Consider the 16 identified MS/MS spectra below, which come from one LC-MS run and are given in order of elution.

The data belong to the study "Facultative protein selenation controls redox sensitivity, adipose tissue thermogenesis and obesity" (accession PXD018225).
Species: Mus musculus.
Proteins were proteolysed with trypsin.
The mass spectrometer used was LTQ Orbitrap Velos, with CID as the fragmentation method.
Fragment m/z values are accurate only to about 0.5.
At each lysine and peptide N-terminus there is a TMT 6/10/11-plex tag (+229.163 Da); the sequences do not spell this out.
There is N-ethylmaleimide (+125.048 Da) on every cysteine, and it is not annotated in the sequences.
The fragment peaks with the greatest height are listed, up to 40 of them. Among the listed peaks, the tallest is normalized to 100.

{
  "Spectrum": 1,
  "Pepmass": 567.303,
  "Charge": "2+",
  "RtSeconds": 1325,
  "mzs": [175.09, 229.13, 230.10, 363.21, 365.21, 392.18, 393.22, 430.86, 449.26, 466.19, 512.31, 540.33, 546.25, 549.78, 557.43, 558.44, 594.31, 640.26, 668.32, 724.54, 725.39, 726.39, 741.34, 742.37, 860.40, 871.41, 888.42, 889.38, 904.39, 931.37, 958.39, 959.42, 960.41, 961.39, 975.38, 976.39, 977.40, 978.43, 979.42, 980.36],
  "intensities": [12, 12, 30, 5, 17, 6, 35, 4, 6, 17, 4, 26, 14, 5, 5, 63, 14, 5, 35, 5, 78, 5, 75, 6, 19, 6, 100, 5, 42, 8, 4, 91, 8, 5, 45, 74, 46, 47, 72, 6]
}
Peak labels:
y1+ +R: 175.09
y4+ +GYA: 466.19
y5+ +Q: 594.31
y6+ +F: 741.34
b1+ +Y: 393.22
b2+ +F: 540.33
b3+ +Q: 668.32
b4+ +G: 725.39
b5+ +Y: 888.42
b6+ +A: 959.42
y2-NH3+: 229.13
y3-NH3+: 392.18
y4-NH3+: 449.26
b5-NH3+: 871.41
a1+: 365.21
a2+: 512.31
a3+: 640.26
a5+: 860.40
a6+: 931.37
precursor-H2O++: 558.44
b4+ isotope: 726.39
y6+ isotope: 742.37
b5+ isotope: 889.38
b6+ isotope: 960.41
Best match: YFQGYAR
Conf.: 0.99

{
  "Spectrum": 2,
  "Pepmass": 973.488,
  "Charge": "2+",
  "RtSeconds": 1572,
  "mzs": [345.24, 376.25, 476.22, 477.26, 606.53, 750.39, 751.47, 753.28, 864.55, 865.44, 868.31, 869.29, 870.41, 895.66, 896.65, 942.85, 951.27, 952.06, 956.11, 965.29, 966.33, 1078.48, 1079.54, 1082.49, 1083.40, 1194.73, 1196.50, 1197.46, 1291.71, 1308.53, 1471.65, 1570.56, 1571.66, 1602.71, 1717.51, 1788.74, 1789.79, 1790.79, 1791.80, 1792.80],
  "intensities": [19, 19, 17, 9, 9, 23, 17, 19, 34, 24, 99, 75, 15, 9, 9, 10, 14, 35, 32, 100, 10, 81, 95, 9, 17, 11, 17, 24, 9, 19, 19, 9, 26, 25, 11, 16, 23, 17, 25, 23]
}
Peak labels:
y1+ +K: 376.25
y3+ +TE: 606.53
y5+ +GS: 750.39
y6+ +N: 864.55
y8+ +TL: 1078.48
b1+ +D: 345.24
b2+ +M: 476.22
b4+ +YN: 753.28
b5+ +D: 868.31
b7+ +TL: 1082.49
b8+ +N: 1196.50
b12+: 1570.56
precursor-NH3++: 965.29
y6+ isotope: 865.44
Best match: DMYNDTLNGSTEK
Conf.: 0.99

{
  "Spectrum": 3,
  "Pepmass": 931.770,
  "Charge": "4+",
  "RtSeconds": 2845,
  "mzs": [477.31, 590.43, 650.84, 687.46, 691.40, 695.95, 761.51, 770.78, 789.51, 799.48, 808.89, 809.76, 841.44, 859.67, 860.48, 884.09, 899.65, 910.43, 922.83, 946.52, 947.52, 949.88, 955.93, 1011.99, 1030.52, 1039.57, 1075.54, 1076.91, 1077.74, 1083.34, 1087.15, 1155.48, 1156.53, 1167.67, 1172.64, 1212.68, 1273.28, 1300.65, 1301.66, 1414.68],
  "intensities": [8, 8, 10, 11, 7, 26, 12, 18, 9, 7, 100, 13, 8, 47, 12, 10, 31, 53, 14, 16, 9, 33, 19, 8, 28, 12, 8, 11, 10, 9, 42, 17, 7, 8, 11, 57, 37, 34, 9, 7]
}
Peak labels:
y2+ +TK: 477.31
y3+ +L: 590.43
y4+ +T: 691.40
y6+ +PA: 859.67
y7+ +S: 946.52
y8+ +E: 1075.54
y10+ +PQ: 1300.65
y10++: 650.84
y11+ +N: 1414.68
y19++: 1167.67
b3+ +SKD: 789.51
b6++ +KED: 695.95
b12++: 1030.52
b13++ +L: 1087.15
b14++ +H: 1155.48
b14+++: 770.78
b15++ +N: 1212.68
b15+++: 808.89
b17+++ +PQ: 884.09
b19+++ +ES: 955.93
b23+++: 1083.34
a3+: 761.51
y6+ isotope: 860.48
y10+ isotope: 1301.66
Best match: SKDKEDLVCSAALHNPQESPATLTK
Conf.: 0.99

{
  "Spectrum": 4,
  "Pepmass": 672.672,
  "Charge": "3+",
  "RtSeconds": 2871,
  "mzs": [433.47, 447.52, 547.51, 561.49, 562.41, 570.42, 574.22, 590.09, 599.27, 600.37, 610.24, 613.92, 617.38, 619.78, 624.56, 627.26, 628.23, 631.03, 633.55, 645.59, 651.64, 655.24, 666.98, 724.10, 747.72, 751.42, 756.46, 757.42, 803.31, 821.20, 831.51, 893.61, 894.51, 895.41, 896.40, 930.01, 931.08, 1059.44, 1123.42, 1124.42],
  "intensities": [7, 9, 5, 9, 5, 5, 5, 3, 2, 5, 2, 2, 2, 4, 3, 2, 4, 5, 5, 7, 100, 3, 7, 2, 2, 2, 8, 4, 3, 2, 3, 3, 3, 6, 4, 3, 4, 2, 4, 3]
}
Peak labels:
y3+ +CM[Oxidation]K: 751.42
y5+ +GS: 895.41
y6+ +C: 1123.42
y7++ +H: 631.03
y8++ +W: 724.10
b4+: 570.42
b5+ +W: 756.46
b6+ +H: 893.61
b6++: 447.52
b7++ +C: 561.49
b9++ +GS: 633.55
b5+ isotope: 757.42
y5+ isotope: 896.40
y6+ isotope: 1124.42
Best match: AVGIWHCGSCM[Oxidation]K
Conf.: 0.99

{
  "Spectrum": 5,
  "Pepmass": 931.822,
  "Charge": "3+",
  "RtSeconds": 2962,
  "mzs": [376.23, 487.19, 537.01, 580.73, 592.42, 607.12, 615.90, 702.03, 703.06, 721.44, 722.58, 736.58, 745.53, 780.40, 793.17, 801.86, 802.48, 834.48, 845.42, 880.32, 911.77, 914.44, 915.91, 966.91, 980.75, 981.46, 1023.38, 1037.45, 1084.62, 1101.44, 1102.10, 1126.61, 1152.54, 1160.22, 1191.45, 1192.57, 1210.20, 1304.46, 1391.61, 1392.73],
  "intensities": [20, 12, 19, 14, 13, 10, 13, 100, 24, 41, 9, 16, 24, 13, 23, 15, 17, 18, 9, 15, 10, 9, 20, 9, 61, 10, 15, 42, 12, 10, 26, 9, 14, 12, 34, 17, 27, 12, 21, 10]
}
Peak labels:
y1+ +K: 376.23
y3+ +TD: 592.42
y4+ +E: 721.44
y5+ +I: 834.48
y7+ +CE: 1191.45
y9+ +SL: 1391.61
b5++: 487.19
b6++ +V: 537.01
b8++ +SA: 615.90
b10++ +GD: 702.03
b12++ +SL: 801.86
b13++ +C: 915.91
b14++ +E: 980.75
b15++ +I: 1037.45
b16++ +E: 1101.44
b17++ +T: 1152.54
b11-H2O++: 736.58
b11++ or a3+: 745.53
y4+ isotope: 722.58
y7+ isotope: 1192.57
y9+ isotope: 1392.73
Best match: KEGEAVSAGDSLCEIETDK
Conf.: 0.99

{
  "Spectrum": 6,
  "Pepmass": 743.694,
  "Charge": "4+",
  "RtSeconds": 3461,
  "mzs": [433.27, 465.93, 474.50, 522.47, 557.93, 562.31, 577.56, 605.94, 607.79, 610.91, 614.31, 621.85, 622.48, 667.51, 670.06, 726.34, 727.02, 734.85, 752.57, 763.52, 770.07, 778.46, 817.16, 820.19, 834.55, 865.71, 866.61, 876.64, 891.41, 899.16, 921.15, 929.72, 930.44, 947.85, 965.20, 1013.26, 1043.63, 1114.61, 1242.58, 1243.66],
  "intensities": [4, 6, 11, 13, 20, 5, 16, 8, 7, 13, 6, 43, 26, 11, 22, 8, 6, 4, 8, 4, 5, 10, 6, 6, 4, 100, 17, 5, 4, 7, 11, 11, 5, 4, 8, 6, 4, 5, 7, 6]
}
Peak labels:
y4+: 947.85
y4++: 474.50
y7++ +GTD: 610.91
y8++ +L: 667.51
y10++ +GL: 752.57
y11++ +E: 817.16
y12++ +P: 865.71
y12+++: 577.56
y14++ +AQ: 965.20
b7+: 930.44
b8+ +L: 1043.63
b8++: 522.47
b9+ +A: 1114.61
b9++: 557.93
b10+ +Q: 1242.58
b10++: 621.85
b12++ +PE: 734.85
b13++ +G: 763.52
b14++ +L: 820.19
b15++ +L: 876.64
b12-NH3++ or b12-H2O++: 726.34
y13++ or y4-H2O+: 929.72
b10+ isotope: 1243.66
Best match: RSVSEAALAQPEGLLGTDTLKK
Conf.: 0.99

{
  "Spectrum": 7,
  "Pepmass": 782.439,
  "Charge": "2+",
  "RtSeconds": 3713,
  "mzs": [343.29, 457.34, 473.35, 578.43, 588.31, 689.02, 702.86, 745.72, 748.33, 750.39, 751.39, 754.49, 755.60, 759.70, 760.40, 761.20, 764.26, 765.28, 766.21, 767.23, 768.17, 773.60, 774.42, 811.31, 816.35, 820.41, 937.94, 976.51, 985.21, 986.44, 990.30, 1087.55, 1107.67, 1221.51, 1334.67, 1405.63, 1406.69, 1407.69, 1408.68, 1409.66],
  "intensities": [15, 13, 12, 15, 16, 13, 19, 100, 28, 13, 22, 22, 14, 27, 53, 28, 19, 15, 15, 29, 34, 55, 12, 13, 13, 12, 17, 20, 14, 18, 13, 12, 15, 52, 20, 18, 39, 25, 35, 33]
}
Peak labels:
y3+ +TTK: 578.43
y5+ +GL: 748.33
y6+ +C: 976.51
y7+ +M: 1107.67
y8+ +N: 1221.51
b1+ +I: 343.29
b2+ +N: 457.34
b3+ +M: 588.31
b4+ +C: 816.35
b6+ +GL: 986.44
b7+ +T: 1087.55
precursor-H2O++: 773.60
Best match: INMCGLTTK
Conf.: 0.99

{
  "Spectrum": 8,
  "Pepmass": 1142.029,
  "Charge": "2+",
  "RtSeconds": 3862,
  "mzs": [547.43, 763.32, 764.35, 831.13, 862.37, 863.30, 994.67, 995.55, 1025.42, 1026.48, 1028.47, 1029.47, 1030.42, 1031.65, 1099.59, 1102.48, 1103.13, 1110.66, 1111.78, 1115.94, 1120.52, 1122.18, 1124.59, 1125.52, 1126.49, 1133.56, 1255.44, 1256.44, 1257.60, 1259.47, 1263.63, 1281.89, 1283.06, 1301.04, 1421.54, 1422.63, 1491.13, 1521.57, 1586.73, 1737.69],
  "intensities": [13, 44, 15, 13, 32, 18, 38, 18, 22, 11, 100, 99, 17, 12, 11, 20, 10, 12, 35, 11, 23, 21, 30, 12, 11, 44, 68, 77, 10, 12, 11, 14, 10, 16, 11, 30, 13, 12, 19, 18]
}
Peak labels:
y8+: 1028.47
y11+ +YDD: 1421.54
b3+ +STE: 547.43
b5+ +SE: 763.32
b6+ +V: 862.37
b7+ +Y: 1025.42
b9+ +DD: 1255.44
b5+ isotope: 764.35
b6+ isotope: 863.30
b7+ isotope: 1026.48
Best match: STESEVYDDGTNTFFWR
Conf.: 0.90

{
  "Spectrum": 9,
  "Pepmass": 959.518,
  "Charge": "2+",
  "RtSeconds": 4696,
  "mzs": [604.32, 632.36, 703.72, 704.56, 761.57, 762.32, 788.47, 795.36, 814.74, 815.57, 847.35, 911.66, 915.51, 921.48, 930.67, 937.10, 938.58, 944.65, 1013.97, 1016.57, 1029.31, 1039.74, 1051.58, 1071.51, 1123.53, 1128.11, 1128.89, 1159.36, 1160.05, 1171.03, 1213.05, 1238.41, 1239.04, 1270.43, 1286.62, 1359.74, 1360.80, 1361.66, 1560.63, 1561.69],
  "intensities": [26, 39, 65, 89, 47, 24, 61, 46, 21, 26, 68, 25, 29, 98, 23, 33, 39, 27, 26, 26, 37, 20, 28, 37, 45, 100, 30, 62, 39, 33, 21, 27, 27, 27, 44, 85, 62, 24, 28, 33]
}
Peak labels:
y2+ +CK: 604.32
y4+ +GW: 847.35
y6+ +YI: 1123.53
y7+ +Y: 1286.62
b4+: 632.36
b5+ +Y: 795.36
b7+ +YI: 1071.51
Best match: TTTVYYIGWCK
Conf.: 0.99

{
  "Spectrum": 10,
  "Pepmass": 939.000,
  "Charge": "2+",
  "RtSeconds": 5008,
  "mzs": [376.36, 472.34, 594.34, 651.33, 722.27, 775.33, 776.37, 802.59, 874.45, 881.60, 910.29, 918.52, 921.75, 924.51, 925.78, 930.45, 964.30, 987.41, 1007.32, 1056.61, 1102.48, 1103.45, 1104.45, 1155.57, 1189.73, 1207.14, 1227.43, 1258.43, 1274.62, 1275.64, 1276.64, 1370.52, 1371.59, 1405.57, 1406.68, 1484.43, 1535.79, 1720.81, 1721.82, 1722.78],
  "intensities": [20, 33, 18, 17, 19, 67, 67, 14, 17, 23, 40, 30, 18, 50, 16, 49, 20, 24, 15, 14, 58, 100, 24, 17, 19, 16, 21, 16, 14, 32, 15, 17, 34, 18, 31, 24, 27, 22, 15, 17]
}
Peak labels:
y6+: 802.59
y9+ +TQA: 1102.48
y11+ +GD: 1274.62
y12+ +M: 1405.57
b2+ +LE: 472.34
b5+ +MGD: 775.33
b10+: 1275.64
b7-NH3+: 987.41
b10-NH3+: 1258.43
b11-H2O+: 1370.52
b11-NH3+: 1371.59
b10+ isotope: 1276.64
Best match: LEMGDTQALSLWQR
Conf.: 0.90

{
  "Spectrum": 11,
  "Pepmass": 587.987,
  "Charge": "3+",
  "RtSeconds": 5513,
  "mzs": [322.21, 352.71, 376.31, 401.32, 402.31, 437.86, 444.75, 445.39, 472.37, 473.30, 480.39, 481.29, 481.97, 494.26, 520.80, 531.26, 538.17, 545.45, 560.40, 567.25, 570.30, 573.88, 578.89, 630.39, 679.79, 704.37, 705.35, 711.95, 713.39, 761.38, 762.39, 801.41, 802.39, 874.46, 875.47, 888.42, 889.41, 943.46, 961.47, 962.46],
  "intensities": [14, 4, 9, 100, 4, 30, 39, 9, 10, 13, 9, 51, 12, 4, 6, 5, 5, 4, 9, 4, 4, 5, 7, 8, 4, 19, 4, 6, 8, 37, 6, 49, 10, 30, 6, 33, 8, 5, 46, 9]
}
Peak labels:
y2+ +FR: 322.21
y4+ +GD: 494.26
y6+ +PL: 704.37
y6++: 352.71
y7+ +P: 801.41
y7++: 401.32
y8+ +S: 888.42
y8++: 444.75
y10++ +MI: 567.25
b4+: 630.39
b5+ +M: 761.38
b6+ +I: 874.46
b6++: 437.86
b7+ +S: 961.47
b7++: 481.29
b7-H2O+: 943.46
b7-H2O++: 472.37
b8-H2O++: 520.80
b12-H2O++: 711.95
y6+ isotope: 705.35
b5+ isotope: 762.39
y7+ isotope: 802.39
b6+ isotope: 875.47
y8+ isotope: 889.41
b7+ isotope: 962.46
Best match: LTADMISPPLGDFR
Conf.: 0.99

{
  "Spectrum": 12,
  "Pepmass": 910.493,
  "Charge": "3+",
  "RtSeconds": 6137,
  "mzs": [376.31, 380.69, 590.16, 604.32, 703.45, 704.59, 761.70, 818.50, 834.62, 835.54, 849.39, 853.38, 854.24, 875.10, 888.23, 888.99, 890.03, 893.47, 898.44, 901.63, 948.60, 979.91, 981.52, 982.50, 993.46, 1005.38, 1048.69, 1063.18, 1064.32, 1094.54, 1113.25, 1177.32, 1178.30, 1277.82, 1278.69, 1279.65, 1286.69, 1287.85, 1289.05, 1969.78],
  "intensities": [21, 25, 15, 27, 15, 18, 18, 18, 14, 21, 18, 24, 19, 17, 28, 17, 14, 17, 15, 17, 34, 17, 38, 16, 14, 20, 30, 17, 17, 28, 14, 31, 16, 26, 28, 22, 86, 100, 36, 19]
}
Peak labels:
y1+ +K: 376.31
y3+ +PM: 604.32
y4++ +R: 380.69
y10++: 704.59
y11++ +N: 761.70
y13++ +II: 875.10
y14++ +F: 948.60
y15++ +L: 1005.38
y16++ +S: 1048.69
y17++ +E: 1113.25
y18++ +Q: 1177.32
b6+: 981.52
b7+ +I: 1094.54
y12++ or b12-H2O++: 818.50
b6+ isotope: 982.50
Best match: FQESLFIINNFANSDRPMK
Conf.: 0.99

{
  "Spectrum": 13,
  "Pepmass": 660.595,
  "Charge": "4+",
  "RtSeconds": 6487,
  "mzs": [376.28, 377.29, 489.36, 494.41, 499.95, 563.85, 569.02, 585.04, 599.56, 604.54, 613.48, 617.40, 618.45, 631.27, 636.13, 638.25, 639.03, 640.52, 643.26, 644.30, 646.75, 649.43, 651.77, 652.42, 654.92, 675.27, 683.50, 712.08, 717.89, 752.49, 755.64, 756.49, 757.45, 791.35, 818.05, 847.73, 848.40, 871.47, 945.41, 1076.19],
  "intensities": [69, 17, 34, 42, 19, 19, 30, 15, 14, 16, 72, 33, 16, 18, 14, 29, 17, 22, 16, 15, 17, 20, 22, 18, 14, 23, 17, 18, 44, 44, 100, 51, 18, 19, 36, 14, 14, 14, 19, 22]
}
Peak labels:
y1+ +K: 376.28
y2+ +L: 489.36
y4+ +GA: 617.40
y7+ +NDV: 945.41
y11++: 638.25
y12++ +C: 752.49
y13++ +M: 818.05
b5+: 791.35
b18++ or y18-NH3++: 1076.19
y1+ isotope: 377.29
y4+ isotope: 618.45
Best match: ELGYVTLMCGDGTNDVGALK
Conf.: 0.90

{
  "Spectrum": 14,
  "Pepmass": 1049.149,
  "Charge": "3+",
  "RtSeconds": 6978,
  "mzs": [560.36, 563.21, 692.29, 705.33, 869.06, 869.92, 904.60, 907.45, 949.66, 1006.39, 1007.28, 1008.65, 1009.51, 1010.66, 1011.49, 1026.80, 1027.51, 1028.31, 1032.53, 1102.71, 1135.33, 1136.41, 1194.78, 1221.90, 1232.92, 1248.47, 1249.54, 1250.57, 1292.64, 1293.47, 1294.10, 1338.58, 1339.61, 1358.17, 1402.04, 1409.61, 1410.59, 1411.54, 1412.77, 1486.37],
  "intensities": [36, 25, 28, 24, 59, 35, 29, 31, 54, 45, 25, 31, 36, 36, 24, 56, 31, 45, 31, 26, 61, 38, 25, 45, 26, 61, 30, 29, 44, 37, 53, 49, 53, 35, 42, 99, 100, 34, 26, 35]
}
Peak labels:
y4+: 563.21
y5+ +E: 692.29
y7+ +SQ: 907.45
y8+ +C: 1135.33
y9+ +L: 1248.47
y13++: 869.06
y14++ +A: 904.60
b9+: 1338.58
b10+ +A: 1409.61
b10++: 705.33
b14++: 949.66
b15++ +L: 1006.39
b22++: 1486.37
y8+ isotope: 1136.41
y9+ isotope: 1249.54
b10+ isotope: 1410.59
Best match: YFNAGQTCVAPDYILCSQEMQER
Conf.: 0.90

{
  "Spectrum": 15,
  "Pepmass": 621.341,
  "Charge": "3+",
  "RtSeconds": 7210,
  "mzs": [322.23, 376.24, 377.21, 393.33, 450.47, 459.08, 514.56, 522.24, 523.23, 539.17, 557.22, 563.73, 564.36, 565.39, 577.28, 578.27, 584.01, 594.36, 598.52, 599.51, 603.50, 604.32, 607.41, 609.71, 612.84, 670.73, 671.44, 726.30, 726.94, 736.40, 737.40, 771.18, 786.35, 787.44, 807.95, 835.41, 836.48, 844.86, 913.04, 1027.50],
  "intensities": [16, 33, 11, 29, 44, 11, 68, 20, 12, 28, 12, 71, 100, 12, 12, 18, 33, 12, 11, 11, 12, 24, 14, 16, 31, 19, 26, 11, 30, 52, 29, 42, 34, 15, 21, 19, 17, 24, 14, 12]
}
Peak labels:
y2+ +FR: 322.23
y3+ +A: 393.33
y4+ +E: 522.24
y6+ +LT: 736.40
y7+ +V: 835.41
b2+ +VC: 557.22
b4+ +TQ: 786.35
b5++ +L: 450.47
b6+ +Q: 1027.50
b6++: 514.56
b7++ +V: 563.73
b9++ +LT: 670.73
b11++ +EA: 771.18
y3-NH3+: 376.24
y3-NH3+ isotope: 377.21
y6+ isotope: 737.40
b4+ isotope: 787.44
Best match: VCTQLQVLTEAFR
Conf.: 0.99

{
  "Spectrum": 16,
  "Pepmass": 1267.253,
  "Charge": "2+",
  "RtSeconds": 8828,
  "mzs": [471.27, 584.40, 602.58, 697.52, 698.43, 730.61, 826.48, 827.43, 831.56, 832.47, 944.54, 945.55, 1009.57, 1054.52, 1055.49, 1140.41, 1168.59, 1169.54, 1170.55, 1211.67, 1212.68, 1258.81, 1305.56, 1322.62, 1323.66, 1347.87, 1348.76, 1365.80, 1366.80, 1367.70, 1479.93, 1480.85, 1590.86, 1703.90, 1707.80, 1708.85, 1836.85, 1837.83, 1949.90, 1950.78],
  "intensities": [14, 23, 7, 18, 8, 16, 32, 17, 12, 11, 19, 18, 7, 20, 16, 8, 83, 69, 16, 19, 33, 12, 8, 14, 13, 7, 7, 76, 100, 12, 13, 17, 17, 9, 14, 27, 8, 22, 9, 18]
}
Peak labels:
y3+ +LLK: 602.58
y5+ +GA: 730.61
y6+ +T: 831.56
y7+ +L: 944.54
y10+ +PGI: 1211.67
y12+ +PG: 1365.80
y13+ +N: 1479.93
y14+ +C: 1707.80
y15+ +E: 1836.85
y16+ +L: 1949.90
b2+ +QI: 471.27
b4+ +IL: 697.52
b5+ +E: 826.48
b6+ +C: 1054.52
b7+ +N: 1168.59
b9+ +PG: 1322.62
y12-H2O+: 1347.87
y12-NH3+: 1348.76
b9-NH3+: 1305.56
b3+ or y3-H2O+: 584.40
b4+ isotope: 698.43
b5+ isotope: 827.43
b6+ isotope: 1055.49
b7+ isotope: 1169.54
b9+ isotope: 1323.66
Best match: QIILECNPGPGILTGALLK
Conf.: 0.99